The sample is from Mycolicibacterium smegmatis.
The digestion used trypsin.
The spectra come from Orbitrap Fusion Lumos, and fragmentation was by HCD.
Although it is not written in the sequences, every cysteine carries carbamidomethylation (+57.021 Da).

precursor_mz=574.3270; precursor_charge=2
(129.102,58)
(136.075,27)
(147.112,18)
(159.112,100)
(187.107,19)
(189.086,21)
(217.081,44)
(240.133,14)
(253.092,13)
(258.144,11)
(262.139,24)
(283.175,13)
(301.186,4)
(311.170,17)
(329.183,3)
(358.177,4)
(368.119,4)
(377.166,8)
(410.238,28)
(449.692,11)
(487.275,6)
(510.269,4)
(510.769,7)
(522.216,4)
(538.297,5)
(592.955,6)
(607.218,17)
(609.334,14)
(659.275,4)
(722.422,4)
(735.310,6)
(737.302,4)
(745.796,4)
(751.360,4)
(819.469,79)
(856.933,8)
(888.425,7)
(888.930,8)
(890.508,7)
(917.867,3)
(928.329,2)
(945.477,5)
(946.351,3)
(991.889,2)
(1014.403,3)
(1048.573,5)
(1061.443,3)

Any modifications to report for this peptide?
None.

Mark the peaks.
  538.297 y4+
  609.334 y5+ +A
  722.422 y6+ +I
  819.469 y7+ +P
  410.238 y7++
  890.508 y8+ +A
  1048.573 y10+ +GT
  258.144 b3+ +VGT
  329.183 b4+ +A
  487.275 y9-H2O++
  240.133 b3-H2O+
  311.170 b4-H2O+
  129.102 a2+
  301.186 a4+
  136.075 Imm-Y

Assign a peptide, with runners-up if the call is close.
VGTAPIASYLR (prob. 99%)

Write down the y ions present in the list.
y4, y5, y6, y7, y8 and y10.

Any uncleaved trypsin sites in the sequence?
No missed sites.

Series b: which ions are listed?
b3 and b4.

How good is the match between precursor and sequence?
The mass error is -0.2 ppm, as the calculated m/z is 574.3271.